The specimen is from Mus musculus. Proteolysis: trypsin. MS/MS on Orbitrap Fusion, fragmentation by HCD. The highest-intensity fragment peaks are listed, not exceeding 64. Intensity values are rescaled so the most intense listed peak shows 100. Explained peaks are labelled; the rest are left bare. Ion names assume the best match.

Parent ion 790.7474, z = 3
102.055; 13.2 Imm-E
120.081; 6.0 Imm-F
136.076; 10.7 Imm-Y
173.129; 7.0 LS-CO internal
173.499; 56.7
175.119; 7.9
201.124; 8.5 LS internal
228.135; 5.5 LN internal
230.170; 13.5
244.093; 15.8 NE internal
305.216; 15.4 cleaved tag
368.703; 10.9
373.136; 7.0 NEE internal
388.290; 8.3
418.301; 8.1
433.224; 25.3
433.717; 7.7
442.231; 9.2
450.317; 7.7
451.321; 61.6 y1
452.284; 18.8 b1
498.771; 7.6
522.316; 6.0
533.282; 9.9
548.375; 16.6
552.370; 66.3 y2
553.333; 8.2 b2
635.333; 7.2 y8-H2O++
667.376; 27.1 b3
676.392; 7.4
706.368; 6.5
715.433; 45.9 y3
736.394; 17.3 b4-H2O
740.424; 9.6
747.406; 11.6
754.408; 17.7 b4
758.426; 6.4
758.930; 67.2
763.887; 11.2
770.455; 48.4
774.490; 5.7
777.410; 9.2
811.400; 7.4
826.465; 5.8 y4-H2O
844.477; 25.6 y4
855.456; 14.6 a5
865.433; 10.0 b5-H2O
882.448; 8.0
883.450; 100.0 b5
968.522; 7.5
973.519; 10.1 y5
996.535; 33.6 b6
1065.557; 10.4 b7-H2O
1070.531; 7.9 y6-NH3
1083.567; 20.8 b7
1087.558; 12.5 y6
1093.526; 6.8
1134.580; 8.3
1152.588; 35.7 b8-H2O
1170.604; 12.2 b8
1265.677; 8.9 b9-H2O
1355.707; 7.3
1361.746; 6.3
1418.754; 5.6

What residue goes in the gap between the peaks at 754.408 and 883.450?
Measured gap 129.042 versus residue mass 129.043: a match to glutamate (E).

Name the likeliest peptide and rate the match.
(tmtpro)-FTNSELSSLNEEYTK(tmtpro) (high)

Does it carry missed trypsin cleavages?
No, none.

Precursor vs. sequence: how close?
Calculated m/z: 790.7489; error: -1.9 ppm.

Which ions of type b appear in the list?
b1, b2, b3, b4, b5, b6, b7 and b8.